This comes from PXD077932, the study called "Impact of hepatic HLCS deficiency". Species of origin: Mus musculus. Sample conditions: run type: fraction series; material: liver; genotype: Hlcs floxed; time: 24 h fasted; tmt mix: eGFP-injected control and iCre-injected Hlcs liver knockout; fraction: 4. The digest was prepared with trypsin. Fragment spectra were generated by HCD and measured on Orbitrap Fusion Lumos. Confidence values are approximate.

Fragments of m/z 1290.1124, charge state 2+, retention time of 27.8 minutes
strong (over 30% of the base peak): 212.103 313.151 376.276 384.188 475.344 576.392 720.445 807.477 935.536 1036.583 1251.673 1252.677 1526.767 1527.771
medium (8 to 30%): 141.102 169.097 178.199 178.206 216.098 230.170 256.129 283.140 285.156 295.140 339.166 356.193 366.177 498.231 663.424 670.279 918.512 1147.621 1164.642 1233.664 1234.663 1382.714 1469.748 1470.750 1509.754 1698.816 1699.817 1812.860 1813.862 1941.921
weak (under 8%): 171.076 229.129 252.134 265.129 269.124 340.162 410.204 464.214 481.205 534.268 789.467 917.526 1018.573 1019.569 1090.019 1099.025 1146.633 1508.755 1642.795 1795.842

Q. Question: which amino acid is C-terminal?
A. It is lysine (K).

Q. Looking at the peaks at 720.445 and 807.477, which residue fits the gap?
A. The difference is 87.032, which corresponds to serine (S), residue mass 87.032.

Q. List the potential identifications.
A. APNTPASGANGDGSMSQTQSGSTVK(+229.16)
ID confidence: 99%

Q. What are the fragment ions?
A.
141.102  a2
169.097  b2
212.103  internal PN
216.098  internal NT
230.170  tag ion
256.129  internal PAS
265.129  b3-H2O
283.140  b3
295.140  internal PNT-H2O
313.151  internal PNT
356.193  a4
366.177  b4-H2O
376.276  y1
384.188  b4
410.204  internal PNTP
464.214  b5-NH3
475.344  y2
498.231  internal PASGAN
534.268  b6-H2O
576.392  y3
663.424  y4
720.445  y5
789.467  y6-H2O
807.477  y6
917.526  y7-H2O
918.512  y7-NH3
935.536  y7
1018.573  y8-H2O
1019.569  y8-H2O 13C
1036.583  y8
1090.019  y21-NH3 2+
1146.633  y9-H2O
1147.621  y9-NH3
1164.642  y9
1233.664  y10-H2O
1234.663  y10-H2O 13C
1251.673  y10
1252.677  y10 13C
1382.714  y11
1469.748  y12
1470.750  y12 13C
1508.755  y13-H2O
1509.754  y13-NH3
1526.767  y13
1527.771  y13 13C
1698.816  y15
1795.842  y16-NH3
1812.860  y16
1813.862  y16 13C

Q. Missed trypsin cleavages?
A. Missed sites: 0.